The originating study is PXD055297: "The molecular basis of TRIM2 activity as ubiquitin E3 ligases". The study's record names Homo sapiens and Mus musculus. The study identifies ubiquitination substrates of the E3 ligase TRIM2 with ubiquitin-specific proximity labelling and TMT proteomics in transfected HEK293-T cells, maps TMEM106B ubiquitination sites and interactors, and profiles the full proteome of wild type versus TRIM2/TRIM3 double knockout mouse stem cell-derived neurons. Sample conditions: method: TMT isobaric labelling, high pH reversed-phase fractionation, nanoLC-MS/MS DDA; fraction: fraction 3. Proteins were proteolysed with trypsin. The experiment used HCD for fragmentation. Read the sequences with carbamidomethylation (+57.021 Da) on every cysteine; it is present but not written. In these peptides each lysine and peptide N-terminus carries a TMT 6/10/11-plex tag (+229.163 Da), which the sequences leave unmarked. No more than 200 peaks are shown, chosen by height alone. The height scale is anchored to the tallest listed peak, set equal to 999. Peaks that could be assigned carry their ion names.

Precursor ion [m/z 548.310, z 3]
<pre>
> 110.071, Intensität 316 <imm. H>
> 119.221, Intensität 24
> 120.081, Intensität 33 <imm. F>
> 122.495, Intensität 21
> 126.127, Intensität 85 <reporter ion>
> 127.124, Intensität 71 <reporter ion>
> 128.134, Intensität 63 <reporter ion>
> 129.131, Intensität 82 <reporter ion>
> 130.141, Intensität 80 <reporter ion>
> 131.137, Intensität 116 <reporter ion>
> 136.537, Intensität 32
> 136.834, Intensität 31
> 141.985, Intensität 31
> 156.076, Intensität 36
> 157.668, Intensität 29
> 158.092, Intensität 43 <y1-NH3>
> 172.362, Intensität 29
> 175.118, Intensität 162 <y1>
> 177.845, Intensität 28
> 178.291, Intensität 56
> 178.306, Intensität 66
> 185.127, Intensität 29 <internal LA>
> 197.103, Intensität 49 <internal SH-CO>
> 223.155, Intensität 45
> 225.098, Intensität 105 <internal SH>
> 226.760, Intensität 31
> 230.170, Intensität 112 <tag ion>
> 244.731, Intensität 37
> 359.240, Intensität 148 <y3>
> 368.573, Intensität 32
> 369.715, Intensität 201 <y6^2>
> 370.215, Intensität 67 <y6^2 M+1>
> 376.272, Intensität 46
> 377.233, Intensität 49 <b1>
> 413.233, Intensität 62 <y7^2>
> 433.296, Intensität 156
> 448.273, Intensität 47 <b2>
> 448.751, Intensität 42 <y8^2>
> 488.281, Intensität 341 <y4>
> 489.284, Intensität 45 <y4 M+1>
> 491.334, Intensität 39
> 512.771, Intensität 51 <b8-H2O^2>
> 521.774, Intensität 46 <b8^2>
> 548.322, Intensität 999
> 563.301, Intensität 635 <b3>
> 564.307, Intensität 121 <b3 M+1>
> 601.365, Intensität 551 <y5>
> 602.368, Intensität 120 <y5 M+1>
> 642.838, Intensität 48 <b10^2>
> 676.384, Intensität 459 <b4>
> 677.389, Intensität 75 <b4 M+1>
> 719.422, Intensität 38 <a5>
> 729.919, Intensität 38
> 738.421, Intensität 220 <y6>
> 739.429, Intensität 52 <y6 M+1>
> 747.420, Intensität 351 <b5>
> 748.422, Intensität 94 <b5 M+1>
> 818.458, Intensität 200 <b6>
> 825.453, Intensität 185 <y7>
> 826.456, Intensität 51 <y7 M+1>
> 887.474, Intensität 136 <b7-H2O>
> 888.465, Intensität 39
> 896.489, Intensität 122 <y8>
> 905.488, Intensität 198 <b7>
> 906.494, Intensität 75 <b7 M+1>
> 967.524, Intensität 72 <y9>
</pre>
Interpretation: FADLAASHLEAIR (0.50); else FADLAASHLEALR (0.50)
The I/L forms fit the peaks equally well.
Observed mass: 1641.908 Da